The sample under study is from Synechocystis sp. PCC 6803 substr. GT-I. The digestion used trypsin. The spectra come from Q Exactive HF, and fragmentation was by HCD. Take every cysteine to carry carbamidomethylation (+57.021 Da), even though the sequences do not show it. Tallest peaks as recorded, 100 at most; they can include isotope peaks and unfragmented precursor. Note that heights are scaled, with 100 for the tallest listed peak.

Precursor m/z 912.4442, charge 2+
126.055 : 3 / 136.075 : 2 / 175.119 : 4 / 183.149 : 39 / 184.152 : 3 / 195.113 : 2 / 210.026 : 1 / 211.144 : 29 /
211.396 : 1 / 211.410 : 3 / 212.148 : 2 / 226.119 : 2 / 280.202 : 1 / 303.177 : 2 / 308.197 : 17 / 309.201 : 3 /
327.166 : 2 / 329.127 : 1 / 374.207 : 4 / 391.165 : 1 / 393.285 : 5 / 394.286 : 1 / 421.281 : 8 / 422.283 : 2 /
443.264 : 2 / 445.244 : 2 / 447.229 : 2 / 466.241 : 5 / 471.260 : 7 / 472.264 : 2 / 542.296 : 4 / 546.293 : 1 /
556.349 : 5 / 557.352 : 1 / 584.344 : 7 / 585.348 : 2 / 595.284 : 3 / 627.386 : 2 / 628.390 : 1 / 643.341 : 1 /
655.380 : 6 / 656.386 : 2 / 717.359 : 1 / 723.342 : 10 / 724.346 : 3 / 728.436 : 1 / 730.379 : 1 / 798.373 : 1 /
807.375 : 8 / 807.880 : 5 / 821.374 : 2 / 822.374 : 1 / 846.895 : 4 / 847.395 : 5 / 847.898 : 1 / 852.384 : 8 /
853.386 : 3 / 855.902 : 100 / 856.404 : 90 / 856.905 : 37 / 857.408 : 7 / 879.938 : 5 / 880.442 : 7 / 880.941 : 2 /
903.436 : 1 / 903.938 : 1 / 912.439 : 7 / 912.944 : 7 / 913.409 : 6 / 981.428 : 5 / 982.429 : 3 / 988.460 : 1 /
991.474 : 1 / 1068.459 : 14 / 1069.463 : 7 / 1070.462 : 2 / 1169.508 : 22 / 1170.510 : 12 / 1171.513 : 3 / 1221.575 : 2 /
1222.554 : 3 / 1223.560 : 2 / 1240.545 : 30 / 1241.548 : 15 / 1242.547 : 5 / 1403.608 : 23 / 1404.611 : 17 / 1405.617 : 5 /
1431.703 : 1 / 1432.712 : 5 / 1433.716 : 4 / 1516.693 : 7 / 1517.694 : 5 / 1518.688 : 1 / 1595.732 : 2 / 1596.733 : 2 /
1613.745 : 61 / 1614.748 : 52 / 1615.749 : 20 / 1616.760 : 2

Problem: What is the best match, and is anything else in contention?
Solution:
  LPPLYATSEEGAEYQR (0.99)

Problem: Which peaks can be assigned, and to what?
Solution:
ion	m/z
imm. Y	136.075
y1	175.119
a2	183.149
a2 M+1	184.152
int PP	195.113
b2	211.144
b2 M+1	212.148
a3	280.202
y2	303.177
b3	308.197
b3 M+1	309.201
int PLY	374.207
a4	393.285
a4 M+1	394.286
b4	421.281
b4 M+1	422.283
int PLYA	445.244
y3	466.241
int PPLY	471.260
int PPLY M+1	472.264
int PPLYA	542.296
int PLYAT	546.293
a5	556.349
a5 M+1	557.352
b5	584.344
b5 M+1	585.348
y4	595.284
a6	627.386
a6 M+1	628.390
int PPLYAT	643.341
b6	655.380
b6 M+1	656.386
y6	723.342
y6 M+1	724.346
y14-H2O^2	798.373
y14^2	807.375
y14^2 M+1	807.880
y15-H2O^2	846.895
y15-NH3^2	847.395
y15-NH3^2 M+1	847.898
y7	852.384
y7 M+1	853.386
y15^2	855.902
y15^2 M+1	856.404
y15^2 M+2	856.905
y15^2 M+3	857.408
precursor-H2O^2	903.436
precursor-H2O^2 M+1	903.938
precursor^2	912.439
precursor^2 M+1	912.944
y8	981.428
y8 M+1	982.429
y9	1068.459
y9 M+1	1069.463
y9 M+2	1070.462
y10	1169.508
y10 M+1	1170.510
y10 M+2	1171.513
y11	1240.545
y11 M+1	1241.548
y11 M+2	1242.547
y12	1403.608
y12 M+1	1404.611
y12 M+2	1405.617
y13	1516.693
y13 M+1	1517.694
y13 M+2	1518.688
y14-H2O	1595.732
y14-H2O M+1	1596.733
y14	1613.745
y14 M+1	1614.748
y14 M+2	1615.749
y14 M+3	1616.760

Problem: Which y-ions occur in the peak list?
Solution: y1, y2, y3, y4, y6, y7, y8, y9, y10, y11, y12, y13, y14 and y15.